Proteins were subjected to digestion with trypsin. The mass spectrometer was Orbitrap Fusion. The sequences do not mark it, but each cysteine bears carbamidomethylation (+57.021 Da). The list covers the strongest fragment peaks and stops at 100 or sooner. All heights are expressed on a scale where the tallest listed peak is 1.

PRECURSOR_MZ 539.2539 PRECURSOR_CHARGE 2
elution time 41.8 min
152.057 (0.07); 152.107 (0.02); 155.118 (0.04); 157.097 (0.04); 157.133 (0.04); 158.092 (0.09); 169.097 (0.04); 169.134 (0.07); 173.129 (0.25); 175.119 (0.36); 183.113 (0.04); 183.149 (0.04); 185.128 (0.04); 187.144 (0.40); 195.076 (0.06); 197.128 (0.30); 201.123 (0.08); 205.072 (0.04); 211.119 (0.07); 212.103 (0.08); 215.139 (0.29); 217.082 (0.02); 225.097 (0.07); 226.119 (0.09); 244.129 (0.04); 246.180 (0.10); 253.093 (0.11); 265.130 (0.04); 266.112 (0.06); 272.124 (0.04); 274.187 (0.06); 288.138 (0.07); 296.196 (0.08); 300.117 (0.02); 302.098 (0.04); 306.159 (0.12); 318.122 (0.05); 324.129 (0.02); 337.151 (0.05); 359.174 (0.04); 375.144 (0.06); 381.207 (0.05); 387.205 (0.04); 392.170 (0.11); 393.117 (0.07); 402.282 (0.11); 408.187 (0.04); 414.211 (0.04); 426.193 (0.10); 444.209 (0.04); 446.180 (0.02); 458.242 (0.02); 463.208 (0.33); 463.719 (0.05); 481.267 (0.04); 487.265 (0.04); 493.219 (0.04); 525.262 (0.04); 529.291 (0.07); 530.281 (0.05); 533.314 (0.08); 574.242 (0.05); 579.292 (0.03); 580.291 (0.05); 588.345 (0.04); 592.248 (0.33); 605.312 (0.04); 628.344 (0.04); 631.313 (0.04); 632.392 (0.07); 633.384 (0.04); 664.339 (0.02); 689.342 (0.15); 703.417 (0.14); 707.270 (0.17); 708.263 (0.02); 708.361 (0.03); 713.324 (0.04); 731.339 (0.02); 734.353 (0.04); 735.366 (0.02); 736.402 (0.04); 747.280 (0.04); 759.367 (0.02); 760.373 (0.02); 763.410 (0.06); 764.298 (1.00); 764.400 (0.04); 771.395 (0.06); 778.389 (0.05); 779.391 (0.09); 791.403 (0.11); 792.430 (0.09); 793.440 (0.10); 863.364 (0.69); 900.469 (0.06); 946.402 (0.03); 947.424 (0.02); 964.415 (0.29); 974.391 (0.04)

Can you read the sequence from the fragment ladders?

The uncharged mass of the precursor at m/z 539.2539 (2+) is 1076.493 Da.

y ions in order from the C-terminus, measured from water plus a proton (19.018):
y1 175.119: +156.101 = R
y3 392.170: +217.051 = a gap (could be C(+57.02) + G, in either order)
y4 463.208: +71.038 = A
y5 592.248: +129.040 = E
y6 707.270: +115.022 = D
y7 764.298: +57.028 = G
y8 863.364: +99.066 = V
y9 964.415: +101.051 = T
From: last y ion; to: whole peptide (MH+); difference: 113.09 = L/I

The steps fix LTVGDEA<gap 217.051>R, where a mass stands for residues that they leave open. Each L may be isoleucine.

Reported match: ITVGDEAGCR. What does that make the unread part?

217.051 = GC[Carbamidomethyl] (calculated 217.052)
Peptide mass: 1076.492 Da (calculated).

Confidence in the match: near certain, 99%
Peaks accounted for:
ion	m/z
y7	764.298
y8	863.364
a2	187.144
y1	175.119
y4	463.208
y5	592.248
b2-H2O	197.128
y9	964.415
b2	215.139
internal TV-CO	173.129
y6	707.270
y3	392.170
y1-NH3	158.092
internal TV	201.123
b3-H2O	296.196
y3-NH3	375.144
y5-H2O	574.242
y2-NH3	318.122
internal VG	157.097
internal VGD	272.124
internal GDE	302.098
internal TV-H2O	183.113
y9-H2O	946.402
y4-NH3	446.180